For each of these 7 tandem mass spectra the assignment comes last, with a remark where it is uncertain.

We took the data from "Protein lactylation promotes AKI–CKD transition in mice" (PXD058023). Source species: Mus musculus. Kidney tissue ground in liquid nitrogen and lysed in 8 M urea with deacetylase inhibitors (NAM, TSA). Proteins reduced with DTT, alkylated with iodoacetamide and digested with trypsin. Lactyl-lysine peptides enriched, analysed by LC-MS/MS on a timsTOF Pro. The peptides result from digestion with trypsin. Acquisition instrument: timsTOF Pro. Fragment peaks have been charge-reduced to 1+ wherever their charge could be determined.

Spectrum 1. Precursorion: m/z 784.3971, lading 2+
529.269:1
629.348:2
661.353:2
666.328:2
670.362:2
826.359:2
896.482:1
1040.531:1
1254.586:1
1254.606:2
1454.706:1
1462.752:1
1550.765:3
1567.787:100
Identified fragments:
m/z 529.269: y4
m/z 629.348: b5
m/z 666.328: y5
m/z 826.359: y6
m/z 1254.586: y10
m/z 1454.706: y11
m/z 1567.787: precursor
Best match: LK(+72.02)SLDIC(+57.02)HPQER - uncertain, 40%

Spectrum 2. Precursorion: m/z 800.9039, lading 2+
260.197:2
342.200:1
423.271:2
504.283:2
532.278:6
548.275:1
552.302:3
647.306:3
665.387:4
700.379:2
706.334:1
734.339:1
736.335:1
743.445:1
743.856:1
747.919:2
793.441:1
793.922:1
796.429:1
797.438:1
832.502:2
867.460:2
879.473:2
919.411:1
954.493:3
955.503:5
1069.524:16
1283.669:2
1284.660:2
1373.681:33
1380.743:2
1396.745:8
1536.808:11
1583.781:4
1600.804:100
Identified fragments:
m/z 260.197: y2
m/z 504.283: a4
m/z 532.278: b4
m/z 552.302: y4
m/z 647.306: b5
m/z 665.387: y5
m/z 734.339: b6
m/z 796.429: y6
m/z 797.438: y6 iso1
m/z 867.460: y7
m/z 954.493: y8
m/z 1069.524: y9
m/z 1283.669: y10
m/z 1396.745: y11
m/z 1600.804: precursor
Best match: GM(+15.99)LK(+86.04)DSAMLEYLK - probable, 90%
Elemental formula: C70H117N15O23S2

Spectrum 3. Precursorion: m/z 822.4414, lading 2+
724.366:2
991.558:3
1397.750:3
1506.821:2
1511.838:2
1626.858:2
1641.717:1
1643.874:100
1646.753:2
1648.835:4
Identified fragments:
m/z 724.366: y7
m/z 991.558: b8
m/z 1397.750: b12
m/z 1506.821: y13
m/z 1643.874: precursor
Best match: HQK(+86.04)VVEIAPATHLD - uncertain, 40%

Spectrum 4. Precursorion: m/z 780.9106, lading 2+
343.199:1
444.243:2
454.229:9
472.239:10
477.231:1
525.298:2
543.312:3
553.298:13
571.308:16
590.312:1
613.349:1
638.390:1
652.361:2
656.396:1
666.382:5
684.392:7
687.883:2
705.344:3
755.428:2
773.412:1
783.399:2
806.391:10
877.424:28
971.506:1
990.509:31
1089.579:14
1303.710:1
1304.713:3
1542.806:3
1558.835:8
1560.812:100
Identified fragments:
m/z 343.199: internal GAK(+86.04)
m/z 444.243: a4
m/z 454.229: b4-H2O
m/z 472.239: b4
m/z 477.231: y4
m/z 543.312: a5
m/z 553.298: b5-H2O
m/z 571.308: b5
m/z 590.312: y5
m/z 652.361: y11^2+
m/z 656.396: a6
m/z 666.382: b6-H2O
m/z 684.392: b6
m/z 687.883: y12^2+
m/z 705.344: y6
m/z 755.428: b7
m/z 806.391: y7
m/z 877.424: y8
m/z 971.506: b9
m/z 990.509: y9
m/z 1089.579: y10
m/z 1303.710: y11
m/z 1560.812: precursor
Best match: EGAK(+86.04)VIATDINESK - probable, 90%
Elemental formula: C66H113N17O26

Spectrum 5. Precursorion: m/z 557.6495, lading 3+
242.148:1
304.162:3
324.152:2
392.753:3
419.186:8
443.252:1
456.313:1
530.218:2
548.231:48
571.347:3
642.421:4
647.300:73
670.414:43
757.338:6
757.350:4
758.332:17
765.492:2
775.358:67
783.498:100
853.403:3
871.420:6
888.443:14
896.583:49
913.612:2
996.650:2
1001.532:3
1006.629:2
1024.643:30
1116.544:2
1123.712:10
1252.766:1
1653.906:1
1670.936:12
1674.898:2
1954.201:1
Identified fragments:
m/z 242.148: internal LQ
m/z 304.162: y2
m/z 324.152: y5^2+
m/z 419.186: y3
m/z 443.252: internal LK(+86.04)D
m/z 530.218: y4-H2O
m/z 548.231: y4
m/z 571.347: b4
m/z 642.421: a5
m/z 647.300: y5
m/z 670.414: b5
m/z 757.350: y6-H2O
m/z 758.332: y6-NH3
m/z 765.492: b6-H2O
m/z 775.358: y6
m/z 783.498: b6
m/z 871.420: y7-NH3
m/z 888.443: y7
m/z 896.583: b7
m/z 996.650: a8
m/z 1001.532: y8
m/z 1006.629: b8-H2O
m/z 1024.643: b8
m/z 1123.712: b9
m/z 1670.936: precursor
Best match: KLK(+86.04)DVLLQVEDER - favoured, 80% or K(+86.04)LKDVLLQVEDER - outside chance, 10%
The doubt is over which residue is modified.

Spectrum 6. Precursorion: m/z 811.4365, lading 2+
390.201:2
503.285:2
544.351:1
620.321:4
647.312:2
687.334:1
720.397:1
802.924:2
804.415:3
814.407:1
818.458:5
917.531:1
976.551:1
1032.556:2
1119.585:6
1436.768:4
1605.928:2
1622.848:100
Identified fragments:
m/z 390.201: b3
m/z 503.285: b4
m/z 620.321: y5
m/z 687.334: b6-H2O
m/z 802.924: precursor-NH3^2+
m/z 804.415: b7
m/z 818.458: y7
m/z 917.531: y8
m/z 1032.556: y9
m/z 1119.585: y10
Best match: LFEISDVVVK(+86.04)DSGK - outside chance, 35%

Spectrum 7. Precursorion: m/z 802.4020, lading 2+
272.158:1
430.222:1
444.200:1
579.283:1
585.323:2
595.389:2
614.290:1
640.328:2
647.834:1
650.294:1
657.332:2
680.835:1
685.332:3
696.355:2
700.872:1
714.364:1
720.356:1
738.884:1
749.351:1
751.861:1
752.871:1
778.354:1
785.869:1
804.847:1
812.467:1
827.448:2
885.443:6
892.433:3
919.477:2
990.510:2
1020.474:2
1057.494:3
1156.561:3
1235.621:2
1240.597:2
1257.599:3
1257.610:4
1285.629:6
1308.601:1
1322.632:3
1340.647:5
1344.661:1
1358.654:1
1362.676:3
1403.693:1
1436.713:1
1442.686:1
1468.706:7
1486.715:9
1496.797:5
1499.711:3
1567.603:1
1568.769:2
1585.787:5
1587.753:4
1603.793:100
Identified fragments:
m/z 614.290: b5
m/z 657.332: a6
m/z 685.332: b6
m/z 885.443: b7
m/z 919.477: y8
m/z 990.510: y9
m/z 1057.494: b9
m/z 1156.561: b10
m/z 1257.610: b11
m/z 1340.647: b12-H2O
m/z 1358.654: b12
m/z 1468.706: b13-H2O
m/z 1486.715: b13
m/z 1603.793: precursor
Best match: YHEALAK(+72.02)GDVTTQV - probable, 90%
Elemental formula: C70H110N18O25